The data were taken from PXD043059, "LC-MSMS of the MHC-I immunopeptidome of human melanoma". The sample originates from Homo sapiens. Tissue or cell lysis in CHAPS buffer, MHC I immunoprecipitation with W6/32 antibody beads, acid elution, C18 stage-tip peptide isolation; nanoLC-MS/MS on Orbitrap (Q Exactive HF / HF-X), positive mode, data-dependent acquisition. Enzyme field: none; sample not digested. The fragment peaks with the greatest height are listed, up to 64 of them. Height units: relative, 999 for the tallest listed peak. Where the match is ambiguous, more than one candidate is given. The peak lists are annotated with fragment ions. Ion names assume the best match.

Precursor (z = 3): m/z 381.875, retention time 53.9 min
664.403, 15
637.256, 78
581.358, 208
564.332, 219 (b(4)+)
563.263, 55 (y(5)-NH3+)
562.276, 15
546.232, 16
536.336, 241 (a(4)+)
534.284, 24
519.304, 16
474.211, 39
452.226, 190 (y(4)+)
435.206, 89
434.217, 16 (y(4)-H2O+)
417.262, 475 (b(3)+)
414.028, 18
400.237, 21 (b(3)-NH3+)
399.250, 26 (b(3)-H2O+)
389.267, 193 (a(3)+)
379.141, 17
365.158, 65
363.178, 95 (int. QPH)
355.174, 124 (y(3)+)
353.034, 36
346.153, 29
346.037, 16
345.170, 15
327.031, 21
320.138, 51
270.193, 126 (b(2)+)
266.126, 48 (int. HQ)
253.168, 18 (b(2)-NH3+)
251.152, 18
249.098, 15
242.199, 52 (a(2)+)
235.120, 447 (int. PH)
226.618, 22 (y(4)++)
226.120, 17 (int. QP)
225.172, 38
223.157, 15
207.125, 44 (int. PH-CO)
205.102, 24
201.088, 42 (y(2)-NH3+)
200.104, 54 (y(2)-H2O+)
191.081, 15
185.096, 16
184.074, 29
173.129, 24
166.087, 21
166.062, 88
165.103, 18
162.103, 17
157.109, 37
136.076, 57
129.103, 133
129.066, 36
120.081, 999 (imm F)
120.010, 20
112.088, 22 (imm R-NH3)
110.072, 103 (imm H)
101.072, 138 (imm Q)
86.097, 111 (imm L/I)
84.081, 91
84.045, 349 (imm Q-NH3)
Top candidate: RLFFQPHQA
Estimated confidence: 99%
Molecular formula: C54H78N16O12
Calculated mass: 1142.5985 Da
Explained intensity: 74%
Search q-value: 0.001
Protein match: Ubiquitin-like modifier-activating enzyme 5 (UBA5, Q9GZZ9)
Protein positions: 115-123
Stretches of unproven order: R1-L2, H7-A9